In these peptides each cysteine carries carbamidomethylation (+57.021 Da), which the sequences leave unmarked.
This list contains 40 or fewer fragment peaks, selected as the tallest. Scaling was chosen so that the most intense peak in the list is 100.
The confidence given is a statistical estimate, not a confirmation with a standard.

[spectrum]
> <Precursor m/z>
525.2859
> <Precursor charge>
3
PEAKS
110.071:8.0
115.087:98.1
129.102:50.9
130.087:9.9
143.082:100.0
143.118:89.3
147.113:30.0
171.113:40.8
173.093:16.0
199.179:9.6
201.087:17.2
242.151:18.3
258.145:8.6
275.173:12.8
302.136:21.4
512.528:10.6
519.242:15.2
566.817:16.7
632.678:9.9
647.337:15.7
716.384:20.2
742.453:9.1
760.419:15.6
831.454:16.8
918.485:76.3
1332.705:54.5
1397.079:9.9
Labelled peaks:
y1: 147.113
y2: 275.173
y4: 519.242
y5: 647.337
y6: 760.419
y7: 831.454
y8: 918.485
y10²⁺: 566.817
y12: 1332.705
y13²⁺: 716.384
b2: 143.082
b3: 242.151
y1-H2O: 129.102
y1-NH3: 130.087
y2-NH3: 258.145
a2: 115.087
int AV-CO: 143.118
int AV: 171.113
int AE-CO: 173.093
int AE: 201.087
int AET: 302.136
Ranked matches: {"AAVAETLSAIKDEQK": 0.99}
Modifications: none | Calculated mass: 1572.8359 Da | Precursor mass error: -0.0 ppm | Matched intensity: 93% | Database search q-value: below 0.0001 | Measured neutral mass: 1572.836 Da

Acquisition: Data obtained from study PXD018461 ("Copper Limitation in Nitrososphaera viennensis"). Sample species: Nitrososphaera viennensis EN76. Sample details: strain: EN76; material: cells; treatment: copper limitation (TETA chelator); time: 13 days; extract: TRIzol protein extract. Proteins were subjected to digestion with trypsin. Data acquired on Q Exactive Plus. The software merged each recognised isotope cluster into one peak at charge 1.